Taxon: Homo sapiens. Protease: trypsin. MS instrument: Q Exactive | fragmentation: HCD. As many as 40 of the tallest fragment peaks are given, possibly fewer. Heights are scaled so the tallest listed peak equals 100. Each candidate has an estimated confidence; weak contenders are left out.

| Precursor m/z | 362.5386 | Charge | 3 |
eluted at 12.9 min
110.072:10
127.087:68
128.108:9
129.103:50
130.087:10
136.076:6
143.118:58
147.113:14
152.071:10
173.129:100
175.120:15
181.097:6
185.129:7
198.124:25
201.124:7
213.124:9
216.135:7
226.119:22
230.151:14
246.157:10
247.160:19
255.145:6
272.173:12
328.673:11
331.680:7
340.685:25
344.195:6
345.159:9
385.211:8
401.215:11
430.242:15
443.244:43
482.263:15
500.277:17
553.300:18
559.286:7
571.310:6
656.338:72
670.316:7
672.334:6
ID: SISK[+14.0157]PEGTPR
How sure: good, 90%
Mods: methylation on K4 | Molecular formula: C46H80N14O16 | Calculated mass: 1084.5877 Da | Explained intensity: 37% | Bond coverage: 6 of 9 | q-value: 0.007 | Precursor neutral mass: 1084.594 Da
Fragment assignments: 173.129 a2; 175.120 y1; 201.124 b2; 255.145 y2-NH3; 272.173 y2; 328.673 y6++; 430.242 y4; 443.244 y8++; 559.286 y5; 656.338 y6